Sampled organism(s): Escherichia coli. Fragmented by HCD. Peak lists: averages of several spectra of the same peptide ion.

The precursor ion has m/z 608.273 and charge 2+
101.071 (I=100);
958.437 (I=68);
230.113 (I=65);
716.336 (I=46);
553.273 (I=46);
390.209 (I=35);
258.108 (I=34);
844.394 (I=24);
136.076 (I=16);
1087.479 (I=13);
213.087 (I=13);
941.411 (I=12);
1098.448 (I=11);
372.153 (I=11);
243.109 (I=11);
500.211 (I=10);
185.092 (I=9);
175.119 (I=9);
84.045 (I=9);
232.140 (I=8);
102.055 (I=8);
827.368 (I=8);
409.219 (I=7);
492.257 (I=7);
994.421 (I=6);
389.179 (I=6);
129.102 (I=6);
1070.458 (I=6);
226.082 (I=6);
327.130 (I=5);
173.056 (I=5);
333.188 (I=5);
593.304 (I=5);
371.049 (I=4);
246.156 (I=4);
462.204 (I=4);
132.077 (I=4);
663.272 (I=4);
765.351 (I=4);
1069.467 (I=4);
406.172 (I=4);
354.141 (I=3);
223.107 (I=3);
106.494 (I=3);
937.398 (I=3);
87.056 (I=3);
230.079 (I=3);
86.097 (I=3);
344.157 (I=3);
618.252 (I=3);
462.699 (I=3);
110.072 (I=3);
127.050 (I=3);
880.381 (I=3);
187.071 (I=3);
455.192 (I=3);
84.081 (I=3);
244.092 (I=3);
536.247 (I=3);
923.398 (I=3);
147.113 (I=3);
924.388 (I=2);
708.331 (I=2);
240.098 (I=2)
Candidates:
1) [Carbamidomethyl]-AENQYYGTGR [firm]
Modifications: carbamidomethylation on the N-terminus
Elemental formula: C51H74N16O19
Bonds covered: 9 of 9
From protein: Small ribosomal subunit protein uS9 (rpsI, P0A7X3)
Residues: 2-11
Protein's organism: Escherichia coli
Peak annotations: 175.119 = y1, 232.140 = y2, 333.188 = y3, 390.209 = y4, 553.273 = y5, 716.336 = y6, 844.394 = y7, 958.437 = y8, 1087.479 = y9, 258.108 = b2, 372.153 = b3, 500.211 = b4, 663.272 = b5, 536.247 = y5-NH3, 827.368 = y7-NH3, 941.411 = y8-NH3, 1069.467 = y9-H2O, 1070.458 = y9-NH3, 240.098 = b2-H2O, 354.141 = b3-H2O, 101.071 = a1, 230.113 = a2, 344.157 = a3, 226.082 = internal-EN-H2O, 243.109 = internal-NQ, 244.092 = internal-EN, 327.130 = internal-YY, 406.172 = internal-NQY, 455.192 = internal-QYY, 84.045 = immonium E-H2O, 87.056 = immonium N, 102.055 = immonium E, 136.076 = immonium Y